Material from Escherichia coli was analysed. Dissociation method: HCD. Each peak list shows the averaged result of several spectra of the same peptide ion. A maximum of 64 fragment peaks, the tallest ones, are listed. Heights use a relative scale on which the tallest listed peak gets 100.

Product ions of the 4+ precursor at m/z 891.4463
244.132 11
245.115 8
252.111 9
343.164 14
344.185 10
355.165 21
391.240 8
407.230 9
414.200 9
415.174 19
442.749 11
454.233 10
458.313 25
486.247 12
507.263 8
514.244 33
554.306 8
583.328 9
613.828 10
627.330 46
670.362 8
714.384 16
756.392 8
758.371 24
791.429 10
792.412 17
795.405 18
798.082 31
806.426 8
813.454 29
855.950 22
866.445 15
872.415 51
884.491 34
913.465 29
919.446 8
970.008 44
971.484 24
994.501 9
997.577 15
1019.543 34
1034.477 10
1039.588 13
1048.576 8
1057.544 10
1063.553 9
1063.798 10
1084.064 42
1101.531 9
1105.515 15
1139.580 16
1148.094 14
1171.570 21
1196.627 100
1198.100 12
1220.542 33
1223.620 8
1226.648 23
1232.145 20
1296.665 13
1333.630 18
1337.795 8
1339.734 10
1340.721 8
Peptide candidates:
1) [+43.0058]-AHYVLMNVEAPQEVIDELETTFRFNDAVIR (0.99)
Theoretical neutral mass: 3561.7562 Da
Share of listed intensity explained: 64%
Cleavages seen: 18 of 29
Taxon: Escherichia coli
Assignments: b2 = 252.111, internal-NVE = 343.164, internal-LET = 344.185, internal-PQE = 355.165, internal-NVEA = 414.200, b3 = 415.174, internal-PQEV = 454.233, y4 = 458.313, b8(2+) = 486.247, internal-YVLM = 507.263, b4 = 514.244, b5 = 627.330, y11(2+) = 670.362, b6 = 758.371, y13(2+) = 791.429, y20(3+) = 798.082, y14(2+) = 855.950, b7 = 872.415, y15(2+) = 913.465, y16(2+) = 970.008, b8 = 971.484, y17(2+) = 1019.543, y18(2+) = 1084.064, y19-NH3(2+) = 1139.580, y19(2+) = 1148.094, b10 = 1171.570, y20(2+) = 1196.627, y21-NH3(2+) = 1223.620, y21(2+) = 1232.145, y22(2+) = 1296.665, y11 = 1339.734, y11 iso1 = 1340.721